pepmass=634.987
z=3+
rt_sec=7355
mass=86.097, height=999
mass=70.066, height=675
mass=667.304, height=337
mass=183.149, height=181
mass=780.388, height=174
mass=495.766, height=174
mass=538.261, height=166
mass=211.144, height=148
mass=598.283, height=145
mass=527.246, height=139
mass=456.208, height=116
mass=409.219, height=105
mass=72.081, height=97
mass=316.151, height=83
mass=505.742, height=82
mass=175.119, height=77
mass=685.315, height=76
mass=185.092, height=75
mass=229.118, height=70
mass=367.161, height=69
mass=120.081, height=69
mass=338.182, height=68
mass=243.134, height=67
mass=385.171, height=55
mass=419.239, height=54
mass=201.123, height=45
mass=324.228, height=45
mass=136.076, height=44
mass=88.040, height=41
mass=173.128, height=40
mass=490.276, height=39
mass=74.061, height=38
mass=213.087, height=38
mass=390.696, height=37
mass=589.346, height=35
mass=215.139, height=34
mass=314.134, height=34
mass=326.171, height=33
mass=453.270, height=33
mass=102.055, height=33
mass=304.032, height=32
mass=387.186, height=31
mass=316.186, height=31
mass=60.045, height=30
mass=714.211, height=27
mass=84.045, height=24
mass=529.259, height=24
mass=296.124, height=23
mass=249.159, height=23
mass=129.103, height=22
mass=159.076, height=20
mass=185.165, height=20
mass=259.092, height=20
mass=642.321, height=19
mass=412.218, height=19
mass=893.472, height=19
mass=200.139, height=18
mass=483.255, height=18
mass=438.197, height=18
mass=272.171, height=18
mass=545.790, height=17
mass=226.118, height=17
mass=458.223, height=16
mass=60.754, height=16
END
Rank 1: DPTAAAASLDPLLEEAYR
Estimated confidence: almost certain, 99%
Also possible: none
Mods: none
Bond coverage: 15 of 17
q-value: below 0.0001
Order not fixed by the main ion series: D1-P2, L9-D10
Matched peaks: 60.045 = imm S, 70.066 = imm P, 74.061 = imm T, 84.045 = imm E-H2O, 86.097 = imm L/I, 88.040 = a1, 102.055 = imm E, 136.076 = imm Y, 159.076 = internal AS, 173.128 = internal SL-CO, 175.119 = y1, 183.149 = internal PL-CO, 185.092 = a2, 201.123 = internal SL, 211.144 = internal PL, 213.087 = b2, 215.139 = internal LE-CO, 229.118 = internal LD, 243.134 = internal LE, 259.092 = internal EE, 296.124 = b3-H2O, 314.134 = b3, 316.151 = internal SLD, 324.228 = internal PLL, 326.171 = internal LDP, 338.182 = y2, 367.161 = b4-H2O, 385.171 = b4, 387.186 = internal ASLD, 390.696 = y6²⁺, 409.219 = y3, 412.218 = internal PTAAA, 438.197 = b5-H2O, 453.270 = internal PLLE, 456.208 = b5, 483.255 = internal PTAAAA, 495.766 = y8²⁺, 527.246 = b6, 538.261 = y4, 598.283 = b7, 667.304 = y5, 685.315 = b8, 780.388 = y6, 893.472 = y7

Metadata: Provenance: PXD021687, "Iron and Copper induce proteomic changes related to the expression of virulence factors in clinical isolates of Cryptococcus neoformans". The sample derives from Cryptococcus neoformans VNI. Conditions of this sample: strain: clinical isolate 2807 (VNI); material: cytoplasmic protein extract of yeast cells; medium: minimal medium. Proteolytic enzyme: trypsin. Note that the instrument was Q Exactive HF.